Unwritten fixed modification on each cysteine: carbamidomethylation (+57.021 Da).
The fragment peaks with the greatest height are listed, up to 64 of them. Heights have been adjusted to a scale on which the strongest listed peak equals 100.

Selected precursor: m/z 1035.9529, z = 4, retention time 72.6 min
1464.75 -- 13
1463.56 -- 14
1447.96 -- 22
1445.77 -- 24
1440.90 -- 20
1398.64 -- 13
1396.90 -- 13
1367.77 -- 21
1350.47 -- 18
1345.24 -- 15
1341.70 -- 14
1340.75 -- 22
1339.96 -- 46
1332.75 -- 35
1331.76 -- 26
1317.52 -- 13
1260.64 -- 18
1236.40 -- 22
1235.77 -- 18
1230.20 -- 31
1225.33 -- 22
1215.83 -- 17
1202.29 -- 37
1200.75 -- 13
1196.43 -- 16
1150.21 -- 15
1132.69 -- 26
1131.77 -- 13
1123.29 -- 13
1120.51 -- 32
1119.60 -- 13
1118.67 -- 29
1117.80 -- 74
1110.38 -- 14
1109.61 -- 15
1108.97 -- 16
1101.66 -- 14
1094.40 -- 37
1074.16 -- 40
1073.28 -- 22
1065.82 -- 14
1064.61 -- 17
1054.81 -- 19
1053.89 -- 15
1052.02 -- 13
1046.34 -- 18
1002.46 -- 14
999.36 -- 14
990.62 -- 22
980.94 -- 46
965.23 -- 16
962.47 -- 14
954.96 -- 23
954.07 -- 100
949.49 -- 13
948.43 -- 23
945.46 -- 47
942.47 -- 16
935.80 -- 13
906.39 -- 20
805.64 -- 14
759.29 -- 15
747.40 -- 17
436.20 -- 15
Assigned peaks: {"436.20": "y3", "747.40": "y6", "948.43": "y9", "949.49": "y9+i", "954.07": "y18²⁺", "999.36": "b8-NH3", "1053.89": "b18²⁺", "1117.80": "b19²⁺", "1120.51": "y11", "1202.29": "b33³⁺", "1235.77": "b34³⁺", "1339.96": "y25²⁺"}
Hits:
1. QLYDHMIDDSMICAGNLQKPGQDTCQGDSGGPLTCEK as its M+1 isotope | 75%
2. Q[Deamidated]LYDHMIDDSMICAGNLQKPGQDTCQGDSGGPLTCEK | 5%
3. anything else | 20%

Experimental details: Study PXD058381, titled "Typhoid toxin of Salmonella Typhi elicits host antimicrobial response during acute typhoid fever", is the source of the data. Sampled organism(s): Homo sapiens. Digestion of the proteins employed trypsin. Spectra were recorded on LTQ Orbitrap Elite using CID fragmentation. Fragments were measured at unit resolution, so match them within 0.5 m/z.